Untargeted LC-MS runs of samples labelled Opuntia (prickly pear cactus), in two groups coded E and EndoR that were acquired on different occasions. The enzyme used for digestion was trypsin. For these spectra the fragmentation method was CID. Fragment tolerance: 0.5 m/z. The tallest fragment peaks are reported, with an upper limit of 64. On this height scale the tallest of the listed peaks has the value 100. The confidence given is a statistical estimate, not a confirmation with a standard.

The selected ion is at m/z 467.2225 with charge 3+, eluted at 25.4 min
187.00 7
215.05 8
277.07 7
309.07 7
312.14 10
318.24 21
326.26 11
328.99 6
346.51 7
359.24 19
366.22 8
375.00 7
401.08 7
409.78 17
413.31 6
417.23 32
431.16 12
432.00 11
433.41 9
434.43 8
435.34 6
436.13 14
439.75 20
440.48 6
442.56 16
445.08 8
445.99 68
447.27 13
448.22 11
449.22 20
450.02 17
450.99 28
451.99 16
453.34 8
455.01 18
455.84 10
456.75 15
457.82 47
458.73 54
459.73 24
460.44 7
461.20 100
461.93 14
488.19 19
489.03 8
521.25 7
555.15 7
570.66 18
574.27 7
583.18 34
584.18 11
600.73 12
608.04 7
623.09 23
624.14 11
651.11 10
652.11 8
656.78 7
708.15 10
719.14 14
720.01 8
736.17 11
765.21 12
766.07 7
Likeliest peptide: SM(+15.99)REDGGYEVIK
Estimated confidence: favoured, 75%
Not ruled out: SM(+15.99)RDEGGYEVIK - outside chance, 25%
Different peptides fit this precursor.
Neutral mass: 1398.646 Da
Peak assignments, assuming the first: y3+ 359.24 | y4+ 488.19 | y10++ 583.18 | y11++ 656.78 | b5++ 318.24 | b8++ 456.75 | b9++ 521.25 | b10++ 570.66 | prec-H2O+++ 461.20 | y4+ 13C 489.03